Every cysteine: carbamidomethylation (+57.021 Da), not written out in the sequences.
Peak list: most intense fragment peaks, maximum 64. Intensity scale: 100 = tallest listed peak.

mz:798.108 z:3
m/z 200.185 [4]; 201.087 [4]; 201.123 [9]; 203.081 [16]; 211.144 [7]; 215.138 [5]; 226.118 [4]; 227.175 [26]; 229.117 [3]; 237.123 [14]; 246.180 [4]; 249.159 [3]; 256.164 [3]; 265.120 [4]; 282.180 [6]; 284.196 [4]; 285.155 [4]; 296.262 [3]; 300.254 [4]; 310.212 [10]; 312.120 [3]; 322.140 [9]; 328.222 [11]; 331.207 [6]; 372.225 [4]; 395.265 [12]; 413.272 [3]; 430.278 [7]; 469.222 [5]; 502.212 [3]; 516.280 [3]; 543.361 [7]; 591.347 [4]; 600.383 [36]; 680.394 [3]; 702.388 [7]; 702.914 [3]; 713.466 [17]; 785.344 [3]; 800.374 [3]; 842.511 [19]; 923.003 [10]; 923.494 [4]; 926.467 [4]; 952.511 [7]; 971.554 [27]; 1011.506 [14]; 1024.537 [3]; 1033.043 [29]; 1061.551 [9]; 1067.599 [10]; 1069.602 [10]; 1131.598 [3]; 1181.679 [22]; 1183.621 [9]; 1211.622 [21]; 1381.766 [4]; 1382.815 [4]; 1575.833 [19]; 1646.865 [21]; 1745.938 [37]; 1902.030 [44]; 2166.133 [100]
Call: LITYGVVAGDVTPIEEIGLVGVR plus a sodium ion in place of a proton (+21.982 Da), site not determined (90%)
Protein: Allophycocyanin alpha subunit (apcA, B1XQM2) | Measured neutral mass: 2391.302 Da
Annotated peaks: 2166.133 y21; 1902.030 y19; 1745.938 y17; 600.383 y6; 1033.043 y20++; 971.554 y9; 227.175 b2; 1181.679 y11; 1646.865 y16; 1211.622 b12; 842.511 y8; 1575.833 y15; 713.466 y7; 1011.506 b10; 237.123 int. TY-CO; 328.222 b3; 1067.599 y10-NH3; 310.212 b3-H2O; 923.003 y18++; 322.140 int. TYG; 201.123 int. VT; 430.278 y4; 211.144 int. PI; 543.361 y5; 331.207 y3; 215.138 int. IT; 591.347 y11++; 265.120 int. TY; 284.196 int. IGL; 1131.598 y22-NH3++; 1024.537 y20-NH3++; 256.164 int. GVV

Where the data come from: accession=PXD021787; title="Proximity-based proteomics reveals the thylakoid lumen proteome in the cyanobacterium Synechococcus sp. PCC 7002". Organisms in this study: Synechococcus sp. and Picosynechococcus sp. PCC 7002. The sample: strain: PCC 7002; material: cells; medium: A+ medium, 37 °C, continuous light; treatment: biotin-phenol 2.5 mM 30 min then H2O2 10 mM 1 min (APEX2 labelling); extract: streptavidin enrichment of biotinylated proteins, on-bead trypsin digest. The peptides come from proteins digested with trypsin. Source instrument: Q Exactive HF-X. These are deconvoluted peaks, so an ion of higher charge, the precursor included, can appear at its 1+ m/z.